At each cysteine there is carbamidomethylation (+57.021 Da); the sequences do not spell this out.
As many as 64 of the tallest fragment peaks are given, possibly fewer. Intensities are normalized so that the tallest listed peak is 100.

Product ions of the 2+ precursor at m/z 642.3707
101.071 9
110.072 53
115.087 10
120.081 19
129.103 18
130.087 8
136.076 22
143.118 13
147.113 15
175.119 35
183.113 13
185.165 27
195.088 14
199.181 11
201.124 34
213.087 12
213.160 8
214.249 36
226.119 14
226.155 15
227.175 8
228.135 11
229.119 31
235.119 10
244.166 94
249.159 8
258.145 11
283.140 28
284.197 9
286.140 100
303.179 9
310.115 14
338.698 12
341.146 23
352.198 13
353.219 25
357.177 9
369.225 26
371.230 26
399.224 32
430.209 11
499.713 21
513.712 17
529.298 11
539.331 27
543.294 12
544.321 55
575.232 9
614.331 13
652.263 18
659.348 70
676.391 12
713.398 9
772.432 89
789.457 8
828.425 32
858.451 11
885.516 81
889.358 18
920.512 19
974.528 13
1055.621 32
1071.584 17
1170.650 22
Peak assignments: 175.12 [y1] | 303.18 [y2] | 544.32 [y4] | 659.35 [y5] | 772.43 [y6] | 885.52 [y7] | 1055.62 [y9] | 1170.65 [y10] | 229.12 [b2] | 286.14 [b3] | 399.22 [b4] | 201.12 [a2] | 258.15 [a3] | 371.23 [a4] | 284.20 [int(GLL)] | 357.18 [int(IDQ)] | 101.07 [Imm-Q]
Interpretation: IDGLLIDQIQR
Assignment confidence: 0.99
Molecular formula: C56H98N16O18 | Calculated monoisotopic mass: 1282.7245 Da | Precursor error: +1.8 ppm | Backbone bonds with an ion: 9 of 10 | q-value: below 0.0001 | Protein: Small ribosomal subunit protein mS22 (MRPS22, P82650) | Residues: 281-291 | Measured neutral mass: 1282.727 Da
Probable co-eluting peptide: HGDQHEGQHYNISPQDLETVFPHGLPPR, 5+, precursor 641.91. Ions: 195.09 [b2] | 310.12 [b3] | 369.23 [y3] | 539.33 [y5] | 575.23 [b5] | 676.39 [y6] | 889.36 [b8] | 920.51 [y8]

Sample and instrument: Experimental condition: material: SDS-PAGE gel band of immunoprecipitate; treatment: immunoprecipitation with monoclonal antibody; extract: antibody pull-down, in-gel digest. The proteins were cleaved with trypsin. The peptide ions were fragmented by HCD.